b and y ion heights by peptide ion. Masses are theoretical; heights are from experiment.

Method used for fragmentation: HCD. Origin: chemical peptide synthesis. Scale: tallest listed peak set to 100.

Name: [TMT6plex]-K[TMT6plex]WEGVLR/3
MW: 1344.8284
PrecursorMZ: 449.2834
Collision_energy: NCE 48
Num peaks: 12
175.119 100 y1
288.203 10 y2
294.218 15 b1 2+
387.257 13 b2 2+
444.293 34 y4
451.779 49 b3 2+
480.289 33 b4 2+
573.336 6 y5
587.428 3 b1
759.415 7 y6
902.550 2 b3
959.571 2 b4

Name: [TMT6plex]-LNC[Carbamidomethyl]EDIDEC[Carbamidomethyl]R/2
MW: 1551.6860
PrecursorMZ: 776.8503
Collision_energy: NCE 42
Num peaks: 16
175.119 66 y1
335.150 100 y2
343.254 32 b1
457.297 34 b2
464.192 82 y3
579.219 14 y4
617.328 18 b3
692.303 54 y5
746.370 16 b4
807.330 11 y6
861.397 74 b5
936.373 5 y7
974.481 7 b6
1089.508 18 b7
1096.403 5 y8
1210.446 11 y9

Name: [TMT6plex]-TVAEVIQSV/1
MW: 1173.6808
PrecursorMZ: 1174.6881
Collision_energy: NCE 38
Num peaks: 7
331.218 28 b1
430.286 27 b2
501.323 30 b3
630.366 100 b4
729.434 36 b5
842.518 9 b6
970.577 3 b7

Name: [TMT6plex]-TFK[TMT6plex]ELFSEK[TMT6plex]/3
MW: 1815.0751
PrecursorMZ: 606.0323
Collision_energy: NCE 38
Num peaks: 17
331.218 28 b1
376.276 90 y1
418.276 19 b3 2+
478.286 14 b2
482.797 100 b4 2+
505.318 24 y2
539.339 73 b5 2+
592.350 80 y3
612.873 41 b6 2+
656.389 13 b7 2+
669.905 13 y7 2+
720.911 10 b8 2+
739.419 59 y4
743.440 20 y8 2+
852.503 28 y5
964.587 10 b4
981.545 15 y6

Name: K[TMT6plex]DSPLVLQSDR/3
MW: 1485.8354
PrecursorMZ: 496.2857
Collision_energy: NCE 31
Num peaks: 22
175.119 39 y1
253.122 2 y4 2+
290.146 3 y2
309.664 6 y5 2+
329.192 22 b4 2+
377.178 27 y3
385.734 12 b5 2+
415.740 3 y7 2+
435.268 10 b6 2+
464.267 13 y8 2+
473.292 33 b2
505.237 63 y4
560.324 87 b3
618.321 100 y5
656.869 3 b10 2+
657.377 5 b4
717.389 78 y6
770.461 57 b5
830.473 23 y7
869.529 14 b6
927.526 6 y8
982.613 3 b7

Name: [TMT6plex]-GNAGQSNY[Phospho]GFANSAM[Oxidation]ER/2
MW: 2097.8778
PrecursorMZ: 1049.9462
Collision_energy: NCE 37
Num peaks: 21
175.119 99 y1
287.192 46 b1
304.162 31 y2
401.235 100 b2
451.197 4 y3
472.272 77 b3
522.234 5 y4
529.293 57 b4
609.266 8 y5
657.352 85 b5
723.309 7 y6
744.384 32 b6
794.346 7 y7
858.427 47 b7
941.415 3 y8
998.436 5 y9
1101.456 18 b8
1158.478 15 b9
1305.546 17 b10
1376.583 17 b11
1490.626 13 b12